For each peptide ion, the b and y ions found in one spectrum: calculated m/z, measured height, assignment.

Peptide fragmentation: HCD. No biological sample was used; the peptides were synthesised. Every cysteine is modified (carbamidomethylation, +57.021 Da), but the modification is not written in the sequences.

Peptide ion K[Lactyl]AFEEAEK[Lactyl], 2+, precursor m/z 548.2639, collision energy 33
348.177[0.21] (y2)
419.214[0.15] (y3)
419.229[0.12] (b3)
548.256[0.25] (y4)
677.299[0.24] (y5)
677.314[0.24] (b5)
748.351[0.07] (b6)
824.367[1.00] (y6)
895.404[0.66] (y7)

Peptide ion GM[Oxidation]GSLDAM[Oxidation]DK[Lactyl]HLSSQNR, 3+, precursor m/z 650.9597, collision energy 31
175.119[0.23] (y1)
205.064[0.45] (b2)
262.086[0.15] (b3)
289.162[0.02] (y2)
349.118[0.08] (b4)
417.220[0.14] (y3)
421.217[0.06] (y7^2+)
504.252[0.22] (y4)
521.275[0.22] (y8^2+)
577.229[0.03] (b6)
591.284[0.45] (y5)
624.255[0.02] (b11^2+)
652.307[1.00] (y10^2+)
687.825[0.30] (y11^2+)
704.369[0.23] (y6)
745.339[0.30] (y12^2+)
801.881[0.44] (y13^2+)
841.427[0.25] (y7)
845.397[0.20] (y14^2+)
873.907[0.55] (y15^2+)
910.328[0.01] (b9)
1041.544[0.03] (y8)
1156.571[0.16] (y9)
1303.606[0.01] (y10)
1374.643[0.01] (y11)

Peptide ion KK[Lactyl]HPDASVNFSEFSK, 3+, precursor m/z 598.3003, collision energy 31
147.113[1.00] (y1)
234.145[0.35] (y2)
329.218[0.10] (b2)
339.682[0.29] (b5^2+)
375.201[0.19] (b6^2+)
381.213[0.29] (y3)
418.717[0.41] (b7^2+)
466.277[0.26] (b3)
468.251[0.09] (b8^2+)
479.237[0.62] (y8^2+)
510.256[0.19] (y4)
525.272[0.11] (b9^2+)
558.272[0.08] (y10^2+)
597.288[0.20] (y5)
598.807[0.18] (b10^2+)
642.323[0.07] (b11^2+)
664.312[0.15] (y12^2+)
678.357[0.12] (b5)
732.841[0.09] (y13^2+)
744.356[0.35] (y6)
749.394[0.08] (b6)
823.894[0.02] (b14^2+)
836.426[0.38] (b7)
858.399[0.76] (y7)
935.495[0.03] (b8)
957.468[0.14] (y8)
1044.500[0.04] (y9)
1049.537[0.09] (b9)
1115.537[0.01] (y10)
1230.564[0.04] (y11)